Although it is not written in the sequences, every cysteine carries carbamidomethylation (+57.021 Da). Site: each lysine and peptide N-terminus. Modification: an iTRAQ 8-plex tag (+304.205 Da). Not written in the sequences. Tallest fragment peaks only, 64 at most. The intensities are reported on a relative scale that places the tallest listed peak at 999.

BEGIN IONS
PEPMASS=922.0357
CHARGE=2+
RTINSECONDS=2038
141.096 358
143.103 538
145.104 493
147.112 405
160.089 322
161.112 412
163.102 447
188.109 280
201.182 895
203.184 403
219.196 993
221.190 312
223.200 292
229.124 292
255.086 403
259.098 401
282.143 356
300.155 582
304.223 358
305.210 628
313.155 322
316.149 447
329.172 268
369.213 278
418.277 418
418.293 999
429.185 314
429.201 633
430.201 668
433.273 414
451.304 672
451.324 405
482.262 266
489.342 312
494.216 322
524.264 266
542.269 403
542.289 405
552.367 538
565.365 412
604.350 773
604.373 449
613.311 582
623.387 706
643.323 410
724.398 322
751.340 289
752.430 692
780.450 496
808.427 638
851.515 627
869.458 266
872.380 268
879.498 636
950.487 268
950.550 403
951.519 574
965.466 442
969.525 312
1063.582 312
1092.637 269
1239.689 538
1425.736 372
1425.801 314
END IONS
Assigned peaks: 418.293 is b1+ | 604.350 is b3+ | 879.498 is b6+ | 305.210 is tag ion | 1239.689 is y10+ | 780.450 is y5+ | 565.365 is y2+ | 451.324 is y1+ | 1425.736 is y12+ | 489.342 is b2+ | 1092.637 is y9+
Proposed peptide: LADFGAAISGANK (confident, 99%)
Precursor mass error: +5.8 ppm
Share of listed intensity explained: 20%
Measured neutral mass: 1842.057 Da
Residues the ladder does not order: G5-A6, A7-I8, S9-A11

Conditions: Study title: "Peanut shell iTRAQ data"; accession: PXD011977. The sample analysed here came from Arachis hypogaea. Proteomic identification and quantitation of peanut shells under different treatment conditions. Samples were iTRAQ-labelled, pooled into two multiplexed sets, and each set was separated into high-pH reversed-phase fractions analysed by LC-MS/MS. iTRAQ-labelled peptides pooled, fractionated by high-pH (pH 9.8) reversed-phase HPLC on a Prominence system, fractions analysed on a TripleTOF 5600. Conditions of this sample: run type: fraction series; material: shell; extract: high-pH reversed-phase peptide fraction; itraq channels: mixed treatment conditions. Cleavage enzyme: trypsin. Mass spectrometer used: TripleTOF 5600.